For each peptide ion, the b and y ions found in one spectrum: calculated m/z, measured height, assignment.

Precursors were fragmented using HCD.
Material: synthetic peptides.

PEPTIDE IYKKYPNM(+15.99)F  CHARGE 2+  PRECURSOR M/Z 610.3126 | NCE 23
277.155 33 b2
472.239 67 y7 2+
524.217 33 y4
553.771 100 y8 2+
696.408 33 b5
815.376 33 y6
943.471 100 y7

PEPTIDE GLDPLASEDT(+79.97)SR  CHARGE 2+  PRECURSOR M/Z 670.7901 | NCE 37
171.113 58 b2
175.119 100 y1
262.151 56 y2
286.140 32 b3
383.193 34 b4
567.314 23 b6
774.267 57 y6
845.304 65 y7

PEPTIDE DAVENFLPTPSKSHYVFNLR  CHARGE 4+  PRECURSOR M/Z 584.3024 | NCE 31
175.119 7 y1
187.071 32 b2
286.140 11 b3
415.182 4 b4
449.910 7 y11 3+
474.756 1 y7 2+
515.944 12 y13 3+
518.272 1 y8 2+
529.225 5 b5
549.314 10 y4
553.639 2 y14 3+
582.320 6 y9 2+
625.836 5 y10 2+
640.676 1 y16 3+
648.383 10 y5
674.362 100 y11 2+
676.294 14 b6
683.690 4 y17 3+
724.886 18 y12 2+
740.392 1 y19 3+
773.412 86 y13 2+
811.446 12 y6
829.954 17 y14 2+
903.489 4 y15 2+
948.505 9 y7
960.510 1 y16 2+
1035.537 14 y8
1163.632 1 y9
1347.717 6 y11

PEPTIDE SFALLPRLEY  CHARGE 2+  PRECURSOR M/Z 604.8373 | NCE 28
182.081 3 y1
235.108 32 b2
306.145 47 b3
395.727 2 y6 2+
419.229 24 b4
514.300 4 b9 2+
532.313 6 b5
580.309 2 y4
677.362 100 y5
790.446 45 y6
898.551 2 b8
903.530 32 y7
974.567 46 y8
1027.594 4 b9

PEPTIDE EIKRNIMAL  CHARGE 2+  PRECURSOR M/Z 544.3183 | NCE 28
132.102 59 y1
203.139 87 y2
243.134 25 b2
334.180 17 y3
423.255 44 y7 2+
443.252 46 b7 2+
478.771 100 b8 2+
479.797 34 y8 2+
717.408 29 y6
754.457 48 b6
845.503 43 y7
885.497 100 b7
956.535 38 b8

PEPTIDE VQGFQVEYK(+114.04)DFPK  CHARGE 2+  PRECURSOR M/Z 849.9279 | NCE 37
147.113 17 y1
228.134 94 b2
244.166 100 y2
285.156 72 b3
391.234 54 y3
432.224 23 b4
506.261 44 y4
560.283 8 b5
634.320 6 y9 2+
748.399 48 y5
911.462 56 y6
1040.505 62 y7
1139.573 46 y8
1267.632 14 y9
1414.700 8 y10
1471.722 24 y11